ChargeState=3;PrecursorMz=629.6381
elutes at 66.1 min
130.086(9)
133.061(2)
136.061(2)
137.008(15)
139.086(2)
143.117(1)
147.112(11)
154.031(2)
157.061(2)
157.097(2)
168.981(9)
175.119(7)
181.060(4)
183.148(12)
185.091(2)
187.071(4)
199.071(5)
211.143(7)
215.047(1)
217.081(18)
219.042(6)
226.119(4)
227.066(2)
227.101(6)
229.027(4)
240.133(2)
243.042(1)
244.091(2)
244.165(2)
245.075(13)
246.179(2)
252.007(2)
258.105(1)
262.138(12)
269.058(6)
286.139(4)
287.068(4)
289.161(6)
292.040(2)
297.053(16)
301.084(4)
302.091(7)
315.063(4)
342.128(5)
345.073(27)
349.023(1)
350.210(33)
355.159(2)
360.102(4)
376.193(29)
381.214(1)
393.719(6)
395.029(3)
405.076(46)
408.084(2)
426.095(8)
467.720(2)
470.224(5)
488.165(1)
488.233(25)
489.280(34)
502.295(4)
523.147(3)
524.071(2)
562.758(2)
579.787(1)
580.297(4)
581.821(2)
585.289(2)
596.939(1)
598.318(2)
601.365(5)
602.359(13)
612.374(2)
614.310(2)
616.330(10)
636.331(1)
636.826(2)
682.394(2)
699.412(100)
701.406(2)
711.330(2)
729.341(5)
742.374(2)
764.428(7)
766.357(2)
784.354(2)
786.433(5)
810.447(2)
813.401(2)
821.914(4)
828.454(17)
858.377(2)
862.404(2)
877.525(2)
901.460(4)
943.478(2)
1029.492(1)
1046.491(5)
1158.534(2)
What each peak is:
- 147.112: y1 +K
- 262.138: y2 +D
- 488.233: y4 +PE
- 616.330: y5 +K
- 786.433: y7 +GI
- 393.719: y7 2+
- 901.460: y8 +D
- 579.787: y10 2+ +EQ
- 636.331: y11 2+ +I
- 821.914: y14 2+ +DQK
- 245.075: b2 +DE
- 360.102: b3 +D
- 488.165: b4 +Q
- 729.341: b6 +KI
- 858.377: b7 +E
- 130.086: y1-NH3
- 470.224: y4-H2O
- 598.318: y5-H2O
- 227.066: b2-H2O
- 711.330: b6-H2O
- 217.081: a2
- 286.139: int DGI
- 342.128: int PED
Putative peptide: DEDQKIEQDGIKPEDK (firm)
Matched intensity: 22%
Bonds covered: 12 of 15
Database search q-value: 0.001
Peptide ends: one end was not made by the enzyme

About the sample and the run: The study covers Macaca mulatta and Rattus norvegicus. Sample conditions: material: dorsolateral prefrontal cortex; time: 19.5 years of age; age group: aged, low tau phosphorylation; extract: heat-stable fraction, TiO2 phosphopeptide enrichment. Enzyme: trypsin. Acquisition instrument: Q Exactive.